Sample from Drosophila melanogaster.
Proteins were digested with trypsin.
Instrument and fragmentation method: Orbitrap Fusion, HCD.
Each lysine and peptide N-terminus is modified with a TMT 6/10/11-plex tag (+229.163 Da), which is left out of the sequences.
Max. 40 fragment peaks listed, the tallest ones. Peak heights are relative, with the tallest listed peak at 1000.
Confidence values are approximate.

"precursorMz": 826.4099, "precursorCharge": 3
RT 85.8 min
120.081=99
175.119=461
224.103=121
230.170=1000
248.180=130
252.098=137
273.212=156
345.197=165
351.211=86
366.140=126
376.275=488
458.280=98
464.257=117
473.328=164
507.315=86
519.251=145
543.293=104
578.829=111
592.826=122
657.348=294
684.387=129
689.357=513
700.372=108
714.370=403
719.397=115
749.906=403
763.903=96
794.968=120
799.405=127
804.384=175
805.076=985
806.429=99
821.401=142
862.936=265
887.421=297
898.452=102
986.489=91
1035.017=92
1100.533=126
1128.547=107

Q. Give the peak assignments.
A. 175.119 [y1 +R]; 519.251 [y5]; 689.357 [y7 +AV]; 804.384 [y8 +D]; 345.197 [b1 +D]; 458.280 [b2 +I]; 351.211 [b4++ +SR]; 464.257 [b6++ +PE]; 543.293 [b8++ +SA]; 592.826 [b9++ +V]; 657.348 [b10++ +E]; 714.370 [b11++ +N]; 763.903 [b12++ +V]; 887.421 [y9-CH4SO]; 986.489 [y10-CH4SO]; 1100.533 [y11-CH4SO]; 684.387 [b4-NH3]; 805.076 [p-CH4SO+++]; 230.170 [intact tag]

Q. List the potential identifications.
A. DISRPESAVENVM(ox)DAVGSAER
Match probability: 99%
Also possible: none in contention

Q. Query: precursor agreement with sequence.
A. Theoretical m/z 826.4095; mass error +0.5 ppm.